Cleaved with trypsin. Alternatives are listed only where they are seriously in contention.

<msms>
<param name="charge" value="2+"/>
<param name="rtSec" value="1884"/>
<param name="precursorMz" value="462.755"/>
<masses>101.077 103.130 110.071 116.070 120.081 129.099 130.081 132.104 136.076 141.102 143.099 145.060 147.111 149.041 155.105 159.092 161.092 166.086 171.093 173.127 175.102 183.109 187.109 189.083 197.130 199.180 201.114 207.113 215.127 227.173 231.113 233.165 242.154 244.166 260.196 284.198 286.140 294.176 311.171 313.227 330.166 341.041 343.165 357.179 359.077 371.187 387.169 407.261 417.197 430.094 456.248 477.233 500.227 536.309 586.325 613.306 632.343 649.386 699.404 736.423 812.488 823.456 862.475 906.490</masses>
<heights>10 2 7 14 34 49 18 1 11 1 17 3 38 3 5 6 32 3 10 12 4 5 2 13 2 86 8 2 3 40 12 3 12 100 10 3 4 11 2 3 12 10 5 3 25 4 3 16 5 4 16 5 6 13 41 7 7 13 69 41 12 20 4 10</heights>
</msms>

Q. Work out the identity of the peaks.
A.
  736.42 y6
  147.11 y1
  120.08 immonium F
  161.09 a2
  823.46 y7
  407.26 y3
  649.39 y5
  536.31 y4
  330.17 internal SLE
  260.20 y2
  500.23 b5-18
  417.20 internal SSLE
  477.23 internal SLEF
  371.19 b4-18

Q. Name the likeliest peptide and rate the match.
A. TSSLEFLK - 99%

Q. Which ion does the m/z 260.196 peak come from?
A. The peak at m/z 260.196 is assigned to y2, which represents the last 2 residues (LK), charge 1+.

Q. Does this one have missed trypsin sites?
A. No.

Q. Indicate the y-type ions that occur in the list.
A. y1, y2, y3, y4, y5, y6 and y7.